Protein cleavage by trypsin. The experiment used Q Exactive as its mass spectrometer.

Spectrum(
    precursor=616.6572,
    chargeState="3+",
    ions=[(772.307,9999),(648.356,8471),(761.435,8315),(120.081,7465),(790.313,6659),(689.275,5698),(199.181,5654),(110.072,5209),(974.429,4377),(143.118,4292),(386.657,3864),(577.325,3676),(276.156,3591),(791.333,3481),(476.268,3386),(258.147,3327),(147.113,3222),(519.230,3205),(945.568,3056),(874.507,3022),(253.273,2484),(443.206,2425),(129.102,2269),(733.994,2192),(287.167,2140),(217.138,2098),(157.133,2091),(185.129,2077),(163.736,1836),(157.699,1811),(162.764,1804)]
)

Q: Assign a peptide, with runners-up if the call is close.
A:
1. HADYMATLALIATSIEK	near certain, 99%

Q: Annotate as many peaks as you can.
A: 147.11 = y1 | 276.16 = y2 | 476.27 = y4 | 577.33 = y5 | 648.36 = y6 | 761.44 = y7 | 945.57 = y9 | 689.28 = b6 | 790.31 = b7 | 974.43 = b9 | 129.10 = y1-H2O | 258.15 = y2-H2O | 772.31 = b7-H2O | 386.66 = b7-H2O²⁺ | 443.21 = b8-H2O²⁺ | 157.13 = LA-CO internal | 185.13 = LA internal | 110.07 = Imm-H

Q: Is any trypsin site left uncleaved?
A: The peptide contains none.

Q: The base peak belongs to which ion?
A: m/z 772.307 is b7-H2O: the first 7 residues (HADYMAT), charge 1+ after loss of water.

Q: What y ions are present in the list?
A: y1, y2, y4, y5, y6, y7 and y9.

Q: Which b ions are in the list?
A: b6, b7 and b9.